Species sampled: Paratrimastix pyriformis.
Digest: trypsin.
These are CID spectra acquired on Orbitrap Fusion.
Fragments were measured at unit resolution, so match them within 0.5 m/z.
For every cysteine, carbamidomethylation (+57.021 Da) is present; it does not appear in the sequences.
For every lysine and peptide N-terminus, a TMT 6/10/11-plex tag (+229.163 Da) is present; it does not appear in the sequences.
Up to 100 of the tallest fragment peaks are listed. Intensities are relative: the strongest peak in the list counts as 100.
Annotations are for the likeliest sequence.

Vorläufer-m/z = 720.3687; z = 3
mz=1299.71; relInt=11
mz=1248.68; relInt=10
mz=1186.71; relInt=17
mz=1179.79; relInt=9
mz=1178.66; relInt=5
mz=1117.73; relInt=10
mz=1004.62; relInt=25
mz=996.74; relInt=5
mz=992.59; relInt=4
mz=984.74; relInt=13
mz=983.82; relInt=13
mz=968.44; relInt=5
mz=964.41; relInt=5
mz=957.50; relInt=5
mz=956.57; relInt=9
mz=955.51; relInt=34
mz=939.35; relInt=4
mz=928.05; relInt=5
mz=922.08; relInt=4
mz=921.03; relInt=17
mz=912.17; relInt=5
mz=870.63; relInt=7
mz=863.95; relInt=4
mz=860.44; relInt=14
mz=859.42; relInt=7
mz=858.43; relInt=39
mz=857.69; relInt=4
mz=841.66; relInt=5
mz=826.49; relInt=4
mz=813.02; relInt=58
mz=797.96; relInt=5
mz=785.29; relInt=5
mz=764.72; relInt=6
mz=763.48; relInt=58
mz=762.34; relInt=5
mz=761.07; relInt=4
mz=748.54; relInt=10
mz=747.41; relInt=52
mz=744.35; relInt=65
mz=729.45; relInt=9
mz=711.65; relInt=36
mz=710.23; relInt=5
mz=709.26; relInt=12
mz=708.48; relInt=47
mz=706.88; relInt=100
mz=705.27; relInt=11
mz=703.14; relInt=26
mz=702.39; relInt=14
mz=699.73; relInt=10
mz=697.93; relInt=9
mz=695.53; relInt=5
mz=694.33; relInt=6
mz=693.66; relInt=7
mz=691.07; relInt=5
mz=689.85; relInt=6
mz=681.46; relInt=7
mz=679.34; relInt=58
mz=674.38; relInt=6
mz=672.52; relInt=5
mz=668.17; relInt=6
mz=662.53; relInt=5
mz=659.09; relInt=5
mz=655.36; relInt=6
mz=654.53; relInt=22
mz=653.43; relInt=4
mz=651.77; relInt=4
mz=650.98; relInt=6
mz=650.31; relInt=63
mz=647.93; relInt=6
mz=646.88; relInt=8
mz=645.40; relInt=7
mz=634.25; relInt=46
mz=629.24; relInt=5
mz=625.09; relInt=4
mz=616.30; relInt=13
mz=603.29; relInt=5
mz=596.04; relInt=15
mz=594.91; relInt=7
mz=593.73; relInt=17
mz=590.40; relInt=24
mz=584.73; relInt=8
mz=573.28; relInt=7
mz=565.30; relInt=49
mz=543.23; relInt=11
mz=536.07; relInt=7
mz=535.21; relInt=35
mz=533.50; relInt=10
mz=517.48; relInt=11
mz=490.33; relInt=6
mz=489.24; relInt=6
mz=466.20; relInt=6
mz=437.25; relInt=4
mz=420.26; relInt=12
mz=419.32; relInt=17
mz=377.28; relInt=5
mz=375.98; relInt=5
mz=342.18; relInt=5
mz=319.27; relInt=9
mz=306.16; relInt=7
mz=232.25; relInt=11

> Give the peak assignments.
232.25: y2, 319.27: y3, 535.21: y5, 634.25: y6, 747.41: y7, 860.44: y8, 646.88: y12 2+, 711.65: y13 2+, 826.49: y15 2+, 593.73: b8 2+, 1299.71: b9, 650.31: b9 2+, 706.88: b10 2+, 763.48: b11 2+, 813.02: b12 2+, 921.03: b14 2+, 964.41: b15 2+, 616.30: y6-H2O, 729.45: y7-H2O, 702.39: y13-H2O 2+, 697.93: b10-H2O 2+, 955.51: b15-H2O 2+, 536.07: y5 isotope, 748.54: y7 isotope

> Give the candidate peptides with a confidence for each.
1) MFTEEGFDLIIVDTSGR [confident, 99%]

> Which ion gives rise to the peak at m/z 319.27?
At m/z 319.27: y3, corresponding to the last 3 residues (SGR), charge 1+.